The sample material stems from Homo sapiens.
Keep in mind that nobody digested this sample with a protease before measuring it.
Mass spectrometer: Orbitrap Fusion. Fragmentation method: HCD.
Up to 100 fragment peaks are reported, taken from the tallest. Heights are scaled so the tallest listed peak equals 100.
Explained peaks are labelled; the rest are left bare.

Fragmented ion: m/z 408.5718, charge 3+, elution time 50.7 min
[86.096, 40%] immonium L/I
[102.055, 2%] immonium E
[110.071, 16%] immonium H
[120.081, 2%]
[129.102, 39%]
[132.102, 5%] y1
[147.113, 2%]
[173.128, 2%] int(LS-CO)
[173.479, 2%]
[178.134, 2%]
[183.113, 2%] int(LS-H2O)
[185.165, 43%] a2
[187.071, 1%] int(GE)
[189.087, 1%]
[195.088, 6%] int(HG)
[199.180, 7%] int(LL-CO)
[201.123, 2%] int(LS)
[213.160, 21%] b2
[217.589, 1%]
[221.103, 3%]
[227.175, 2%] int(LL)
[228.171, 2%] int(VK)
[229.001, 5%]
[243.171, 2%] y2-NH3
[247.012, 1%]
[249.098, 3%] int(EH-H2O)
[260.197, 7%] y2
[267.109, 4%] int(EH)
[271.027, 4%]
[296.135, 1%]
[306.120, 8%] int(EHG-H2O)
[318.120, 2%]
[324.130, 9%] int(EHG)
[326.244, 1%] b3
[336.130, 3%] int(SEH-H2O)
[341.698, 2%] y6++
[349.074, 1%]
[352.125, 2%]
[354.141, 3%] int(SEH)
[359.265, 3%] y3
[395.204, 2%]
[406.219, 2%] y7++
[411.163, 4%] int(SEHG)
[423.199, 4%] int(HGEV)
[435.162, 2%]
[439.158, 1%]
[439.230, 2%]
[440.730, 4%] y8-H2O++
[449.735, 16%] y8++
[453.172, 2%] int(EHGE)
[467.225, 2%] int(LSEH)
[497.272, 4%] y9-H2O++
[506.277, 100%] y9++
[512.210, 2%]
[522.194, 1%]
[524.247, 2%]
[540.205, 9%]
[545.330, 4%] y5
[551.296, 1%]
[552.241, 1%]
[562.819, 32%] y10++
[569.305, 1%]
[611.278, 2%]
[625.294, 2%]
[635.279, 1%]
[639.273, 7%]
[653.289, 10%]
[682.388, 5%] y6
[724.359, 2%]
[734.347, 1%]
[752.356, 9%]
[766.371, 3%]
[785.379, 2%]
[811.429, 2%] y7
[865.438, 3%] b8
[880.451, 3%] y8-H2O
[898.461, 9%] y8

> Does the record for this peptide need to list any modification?
Nope.

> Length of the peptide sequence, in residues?
The peptide has 11 residues.

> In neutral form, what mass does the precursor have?
1222.694 Da, found by subtracting 1.00728 from the m/z and multiplying the difference by 3.

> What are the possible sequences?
{"VLLSEHGEVKL": "confident, 99%"}

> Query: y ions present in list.
y1, y2, y3, y5, y6, y7, y8, y9 and y10.

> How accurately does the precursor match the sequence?
The calculated value is m/z 408.5713, and the resulting error is +1.2 ppm.